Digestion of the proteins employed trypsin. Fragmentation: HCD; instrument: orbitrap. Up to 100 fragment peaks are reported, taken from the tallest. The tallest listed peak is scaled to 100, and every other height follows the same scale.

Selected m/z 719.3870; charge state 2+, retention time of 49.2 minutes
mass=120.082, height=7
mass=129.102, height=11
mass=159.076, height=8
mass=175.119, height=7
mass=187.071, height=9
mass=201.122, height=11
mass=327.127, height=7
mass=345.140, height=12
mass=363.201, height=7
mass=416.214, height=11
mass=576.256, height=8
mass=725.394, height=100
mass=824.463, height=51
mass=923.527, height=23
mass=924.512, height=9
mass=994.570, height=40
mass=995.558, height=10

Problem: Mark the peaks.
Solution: 175.119 -> y1, 725.394 -> y6, 824.463 -> y7, 923.527 -> y8, 994.570 -> y9, 159.076 -> b2, 345.140 -> b4, 327.127 -> b4-H2O, 187.071 -> int. GE

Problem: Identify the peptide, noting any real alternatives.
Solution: TGEGVAVVPPEQVR (confident)

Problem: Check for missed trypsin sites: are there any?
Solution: None present.

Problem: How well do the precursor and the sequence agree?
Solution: The deviation from the calculated m/z of 719.3884 is -2.0 ppm.

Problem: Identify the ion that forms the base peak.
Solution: m/z 725.394: y6, the last 6 residues (PPEQVR), charge 1+.

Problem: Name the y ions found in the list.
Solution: y1, y6, y7, y8 and y9.